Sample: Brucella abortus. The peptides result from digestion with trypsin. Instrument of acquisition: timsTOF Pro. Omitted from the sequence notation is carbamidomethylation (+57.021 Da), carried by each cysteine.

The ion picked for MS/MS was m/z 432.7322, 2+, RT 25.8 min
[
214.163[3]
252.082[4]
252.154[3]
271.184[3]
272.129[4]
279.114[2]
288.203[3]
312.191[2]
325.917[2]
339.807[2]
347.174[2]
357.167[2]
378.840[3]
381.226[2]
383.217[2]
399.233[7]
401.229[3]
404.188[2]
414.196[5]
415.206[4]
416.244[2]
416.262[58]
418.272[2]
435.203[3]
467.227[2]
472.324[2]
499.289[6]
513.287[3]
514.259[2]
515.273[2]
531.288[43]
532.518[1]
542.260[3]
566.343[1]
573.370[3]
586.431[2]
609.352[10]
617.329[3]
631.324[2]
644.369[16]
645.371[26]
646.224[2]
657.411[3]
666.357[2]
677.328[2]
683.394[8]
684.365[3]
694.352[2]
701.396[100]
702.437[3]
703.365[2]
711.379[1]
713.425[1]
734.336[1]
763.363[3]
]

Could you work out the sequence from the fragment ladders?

Precursor (2+) at m/z 432.7322: neutral mass 863.450 Da.

y series, C-terminal residue first, counted from water plus a proton (19.018):
y2 288.203: +269.185 = a gap consistent with L/I + R
y3 416.262: +128.059 = Q
y4 531.288: +115.026 = D
y5 644.369: +113.081 = L/I
y6 701.396: +57.027 = G
Intact peptide (MH+) less the final y ion: 163.06 = Y

Partial sequence: YGLDQ(269.185 Da). Mass does not tell L from I, so L stands for either.

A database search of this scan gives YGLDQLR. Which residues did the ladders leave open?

The gap of 269.185 is LR, calculated 269.185.
Whole peptide: calculated 863.450 Da, measured 863.450.

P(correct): 99%
What each peak is:
288.203,y2+
399.233,y3-NH3+
414.196,internal GLDQ
416.262,y3+
513.287,y4-H2O+
514.259,y4-NH3+
531.288,y4+
644.369,y5+
683.394,y6-H2O+
684.365,y6-NH3+
701.396,y6+